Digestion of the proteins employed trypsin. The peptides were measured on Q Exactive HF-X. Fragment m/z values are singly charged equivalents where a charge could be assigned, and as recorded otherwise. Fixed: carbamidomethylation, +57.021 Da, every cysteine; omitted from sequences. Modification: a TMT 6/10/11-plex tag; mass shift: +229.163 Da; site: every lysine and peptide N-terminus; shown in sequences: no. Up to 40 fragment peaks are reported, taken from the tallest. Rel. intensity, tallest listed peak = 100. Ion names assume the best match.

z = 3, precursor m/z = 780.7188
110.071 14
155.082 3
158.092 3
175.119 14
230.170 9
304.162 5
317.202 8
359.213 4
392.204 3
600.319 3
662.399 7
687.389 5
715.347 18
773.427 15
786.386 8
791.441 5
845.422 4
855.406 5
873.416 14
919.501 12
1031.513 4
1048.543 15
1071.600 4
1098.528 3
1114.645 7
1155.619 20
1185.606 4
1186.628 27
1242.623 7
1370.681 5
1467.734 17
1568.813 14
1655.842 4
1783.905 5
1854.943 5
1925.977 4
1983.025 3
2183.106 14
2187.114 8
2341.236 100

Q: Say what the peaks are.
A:
ion	m/z
y1	175.119
y6	662.399
y7	791.441
y8	919.501
y9	1048.543
y10	1185.606
y11	1242.623
y13	1370.681
y14	1467.734
b1	317.202
b4	600.319
b5	715.347
b6	786.386
b7	873.416
b10	1098.528
y1-NH3	158.092
y7-H2O	773.427
y9-NH3	1031.513
b7-H2O	855.406
a7	845.422
int PG	155.082
immonium H	110.071
cleaved tag	230.170

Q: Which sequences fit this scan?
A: {"SPGEDASPGAGHEQEAFLGVR": "99%"}

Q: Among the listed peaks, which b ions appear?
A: b1, b4, b5, b6, b7 and b10.

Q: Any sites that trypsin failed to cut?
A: None were missed.

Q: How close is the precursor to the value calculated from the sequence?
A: The calculated m/z is 780.7188, so the error is 0.0 ppm.

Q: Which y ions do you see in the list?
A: y1, y6, y7, y8, y9, y10, y11, y13 and y14.